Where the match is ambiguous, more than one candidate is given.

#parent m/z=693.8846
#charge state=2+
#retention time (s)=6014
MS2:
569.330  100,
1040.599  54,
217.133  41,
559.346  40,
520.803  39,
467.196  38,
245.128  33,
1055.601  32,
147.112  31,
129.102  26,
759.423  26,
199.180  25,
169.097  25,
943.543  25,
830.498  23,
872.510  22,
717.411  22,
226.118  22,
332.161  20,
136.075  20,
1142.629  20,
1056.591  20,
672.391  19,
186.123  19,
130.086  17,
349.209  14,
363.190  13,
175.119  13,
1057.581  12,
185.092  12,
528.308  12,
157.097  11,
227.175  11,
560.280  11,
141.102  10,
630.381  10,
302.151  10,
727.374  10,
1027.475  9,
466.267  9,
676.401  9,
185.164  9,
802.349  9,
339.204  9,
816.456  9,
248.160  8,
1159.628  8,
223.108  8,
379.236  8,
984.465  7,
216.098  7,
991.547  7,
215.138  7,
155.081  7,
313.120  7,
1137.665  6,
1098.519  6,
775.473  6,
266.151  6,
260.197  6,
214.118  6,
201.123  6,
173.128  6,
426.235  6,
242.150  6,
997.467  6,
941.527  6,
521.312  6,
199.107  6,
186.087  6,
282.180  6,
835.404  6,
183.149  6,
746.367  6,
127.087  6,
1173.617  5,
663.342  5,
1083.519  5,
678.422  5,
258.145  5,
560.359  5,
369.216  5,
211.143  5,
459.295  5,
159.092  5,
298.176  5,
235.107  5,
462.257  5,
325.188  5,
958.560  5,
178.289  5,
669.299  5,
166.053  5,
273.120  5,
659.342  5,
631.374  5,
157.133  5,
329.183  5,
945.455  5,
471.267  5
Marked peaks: 129.102 [y1-H2O], 130.086 [y1-NH3], 147.112 [y1], 217.133 [a2], 245.128 [b2], 248.160 [y2], 282.180 [API internal], 329.183 [QLS internal], 332.161 [b3], 339.204 [PQL internal], 349.209 [y3], 369.216 [LSAP internal], 426.235 [SPQL internal], 471.267 [y9-NH3 2+], 528.308 [y10 2+], 559.346 [y5], 630.381 [y6], 717.411 [y7], 830.498 [y8], 941.527 [y9-NH3], 958.560 [y9], 1055.601 [y10], 1142.629 [y11]
Best match: PFSPQLSAPITTK
Certainty: 99%
Alternatives: -
Modified residues: none; Elemental formula: C64H103N15O19; Error: -0.6 ppm; Organism: Homo sapiens; Neutral mass: 1385.755 Da; Order taken from the database: P1-F2, P9-I10

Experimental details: The specimen is from Homo sapiens. Experimental condition: strain: OSU-CLL; material: cells; treatment: alkyne-tagged analog 19; time: 2 h; extract: click-chemistry biotin azide streptavidin pull-down, tryptic digest. The proteins had been digested by trypsin. Instrument used: Orbitrap Fusion Lumos. Fragmentation used: HCD.